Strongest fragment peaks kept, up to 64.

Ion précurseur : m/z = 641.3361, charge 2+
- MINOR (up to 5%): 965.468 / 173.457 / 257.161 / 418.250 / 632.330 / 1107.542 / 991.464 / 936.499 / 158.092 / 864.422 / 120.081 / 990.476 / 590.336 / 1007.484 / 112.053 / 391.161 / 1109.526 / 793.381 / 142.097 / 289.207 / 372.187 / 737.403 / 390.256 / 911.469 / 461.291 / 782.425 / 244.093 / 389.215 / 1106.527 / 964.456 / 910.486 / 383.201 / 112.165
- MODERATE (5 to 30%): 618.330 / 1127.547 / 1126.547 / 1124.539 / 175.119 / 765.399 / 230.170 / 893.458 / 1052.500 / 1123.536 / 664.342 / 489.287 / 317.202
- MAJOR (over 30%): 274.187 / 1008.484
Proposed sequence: [+229.1629]-STAEFQDVR - near certain
Elemental formula: C52[13C]4H89N14[15N]O19
Calculated monoisotopic mass: 1280.6564 Da
Error: +1.0 ppm
Share of listed intensity explained: 79%
Cleavages seen: 8 of 8
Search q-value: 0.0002
Measured neutral mass: 1280.658 Da
Residues whose order the peaks leave open: none
Assigned peaks: 120.081 imm F, 158.092 y1-NH3, 175.119 y1, 230.170 tag ion, 244.093 internal QD, 257.161 y2-NH3, 274.187 y2, 289.207 a1, 317.202 b1, 372.187 y3-NH3, 389.215 y3, 390.256 a2, 391.161 internal FQD, 418.250 b2, 461.291 a3, 489.287 b3, 590.336 a4, 618.330 b4, 632.330 prec-H2O++, 664.342 y5, 737.403 a5, 765.399 b5, 793.381 y6, 864.422 y7, 893.458 b6, 965.468 y8, 990.476 b7-H2O, 991.464 b7-NH3, 1008.484 b7, 1107.542 b8

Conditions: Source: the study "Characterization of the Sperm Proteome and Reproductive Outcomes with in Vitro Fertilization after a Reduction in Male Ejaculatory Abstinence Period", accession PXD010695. Species: Homo sapiens. Experimental condition: material: sperm from semen; clinical group: normal. Protease used: trypsin. Fragmentation was carried out by HCD, with Orbitrap Fusion as the instrument.